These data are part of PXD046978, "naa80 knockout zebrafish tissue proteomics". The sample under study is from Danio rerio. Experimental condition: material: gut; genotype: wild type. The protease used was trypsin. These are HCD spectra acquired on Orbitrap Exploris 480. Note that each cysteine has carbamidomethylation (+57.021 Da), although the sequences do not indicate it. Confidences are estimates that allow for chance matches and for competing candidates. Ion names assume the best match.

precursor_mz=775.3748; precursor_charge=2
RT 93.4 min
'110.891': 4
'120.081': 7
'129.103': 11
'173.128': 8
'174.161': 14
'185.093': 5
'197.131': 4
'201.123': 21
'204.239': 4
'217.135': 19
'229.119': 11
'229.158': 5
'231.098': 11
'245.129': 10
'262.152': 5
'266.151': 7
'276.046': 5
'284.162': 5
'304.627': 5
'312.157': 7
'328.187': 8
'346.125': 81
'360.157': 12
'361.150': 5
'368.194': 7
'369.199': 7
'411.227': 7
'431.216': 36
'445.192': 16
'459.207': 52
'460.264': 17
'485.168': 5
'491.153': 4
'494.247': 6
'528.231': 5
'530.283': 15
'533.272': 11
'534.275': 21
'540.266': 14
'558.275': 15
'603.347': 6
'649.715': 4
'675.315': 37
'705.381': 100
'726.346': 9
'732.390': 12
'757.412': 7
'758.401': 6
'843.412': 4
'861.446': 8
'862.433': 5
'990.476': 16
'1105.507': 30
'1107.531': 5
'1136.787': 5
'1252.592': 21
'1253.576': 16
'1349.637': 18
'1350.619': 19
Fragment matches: y2 at 262.152 | y5 at 603.347 | y6 at 732.390 | y7 at 861.446 | y7^2 at 431.216 | y8 at 990.476 | y9 at 1105.507 | y10 at 1252.592 | y11 at 1349.637 | y11^2 at 675.315 | b2 at 201.123 | y7-18 at 843.412 | a2 at 173.128 | int(PFD) at 360.157 | immonium F at 120.081
Interpretation: VTPFDEEEEVISR
Match confidence: very strong
Modifications: none
Formula: C67H104N16O26
Calculated mass: 1548.7308 Da
Mass error: +2.8 ppm
Explained intensity: 28%
Bonds covered: 8 of 12
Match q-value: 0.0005
Protein: 2-aminomuconic semialdehyde dehydrogenase (aldh8a1, Q66I21)
Taxon: Danio rerio
Observed mass: 1548.735 Da
Cleavage: one end was not made by the enzyme